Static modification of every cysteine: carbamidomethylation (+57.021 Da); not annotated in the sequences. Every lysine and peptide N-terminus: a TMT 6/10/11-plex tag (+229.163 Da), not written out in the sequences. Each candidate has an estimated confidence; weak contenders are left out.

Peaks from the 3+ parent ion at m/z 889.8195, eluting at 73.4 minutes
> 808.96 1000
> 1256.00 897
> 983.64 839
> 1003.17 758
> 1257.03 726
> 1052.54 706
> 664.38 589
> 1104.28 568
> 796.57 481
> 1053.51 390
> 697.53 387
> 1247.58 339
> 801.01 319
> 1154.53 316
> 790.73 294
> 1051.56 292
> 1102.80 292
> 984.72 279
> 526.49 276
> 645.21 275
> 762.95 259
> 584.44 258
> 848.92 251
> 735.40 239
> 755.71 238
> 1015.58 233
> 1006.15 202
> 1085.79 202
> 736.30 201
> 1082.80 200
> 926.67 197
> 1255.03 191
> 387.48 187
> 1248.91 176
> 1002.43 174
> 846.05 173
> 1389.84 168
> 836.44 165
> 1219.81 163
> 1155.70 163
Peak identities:
y4²⁺: 387.48
y6: 1015.58
y7: 1102.80
y9: 1389.84
y11²⁺: 808.96
y15²⁺: 1002.43
y18²⁺: 1154.53
b4: 664.38
b5: 735.40
b6: 836.44
b8: 1052.54
b18²⁺: 1247.58
y7-NH3: 1085.79
y14³⁺ or y8²⁺: 645.21
b8+i: 1053.51
Peptide candidates:
1) MTSDATTDLLTWSLEQIKR - very high, 99%
Molecular formula: C111[13C]8H197N27[15N]2O37S | Intensity explained: 38% | Cleavages seen: 10 of 18 | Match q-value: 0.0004 | Protein match: COP9 signalosome complex subunit 4 (PECAL_4P10270, A0A8J2SNR5) | Neutral mass: 2666.437 Da | Residues whose order the peaks leave open: T2-D4, T7-D8, T11-W12, L14-E15, Q16-K18

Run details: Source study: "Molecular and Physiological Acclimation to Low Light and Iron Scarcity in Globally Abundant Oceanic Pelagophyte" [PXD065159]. Taxonomy: Pelagomonas calceolata. The study examines how the marine pelagophyte Pelagomonas calceolata acclimates to combined iron and light limitation. Cultures grown at high or low light and iron replete, deplete, or iron-resupplied were sampled at day and night for TMT-labelled proteomics, pooled into five TMT 10-plex sets with internal reference channels and fractionated by high-pH chromatography. Cell pellets lysed, proteins reduced, alkylated, trypsin digested, C18 desalted, TMT10plex labelled with pooled reference channels, five sets fractionated by high-pH C18 and analysed on an LTQ Orbitrap Velos. The sample: strain: CCMP1756; material: cells; medium: Aquil synthetic seawater; mixed conditions: iron replete, deplete and resupply at high and low light, day and night, plus pooled reference; fraction: 9. Enzymatic digestion was performed using trypsin. Spectra were recorded on LTQ Orbitrap Velos using CID fragmentation. Fragment m/z values are accurate only to about 0.5.